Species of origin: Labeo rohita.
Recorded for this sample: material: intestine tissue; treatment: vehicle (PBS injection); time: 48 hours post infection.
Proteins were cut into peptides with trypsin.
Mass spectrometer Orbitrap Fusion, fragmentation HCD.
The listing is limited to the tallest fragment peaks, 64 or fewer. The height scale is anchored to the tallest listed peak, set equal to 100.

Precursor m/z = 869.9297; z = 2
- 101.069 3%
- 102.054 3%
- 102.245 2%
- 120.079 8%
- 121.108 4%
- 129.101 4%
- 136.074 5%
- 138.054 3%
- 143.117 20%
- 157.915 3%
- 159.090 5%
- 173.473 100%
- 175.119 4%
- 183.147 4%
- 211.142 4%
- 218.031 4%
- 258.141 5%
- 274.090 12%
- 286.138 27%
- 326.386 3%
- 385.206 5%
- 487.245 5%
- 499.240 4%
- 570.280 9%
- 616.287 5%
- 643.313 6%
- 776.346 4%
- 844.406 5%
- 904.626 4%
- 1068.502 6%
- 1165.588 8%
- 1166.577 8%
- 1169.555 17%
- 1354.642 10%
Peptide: [+57.0215]-IDVNAPDLDIEGPEGK, outside chance, 20% / [+57.0215]-IDVNAPDLDLEGPEGK, outside chance, 20%
Mass alone cannot separate the I and L versions.
Observed mass: 1737.845 Da
Ions assigned, taking the likeliest candidate:
immonium E 102.054
y1-H2O 129.101
a1 143.117
a2 258.141
b2 286.138
b3 385.206
y5 487.245
b4 499.240
b5 570.280
y6 616.287
y15-NH3++ 776.346
y8 844.406
y11 1169.555
y13 1354.642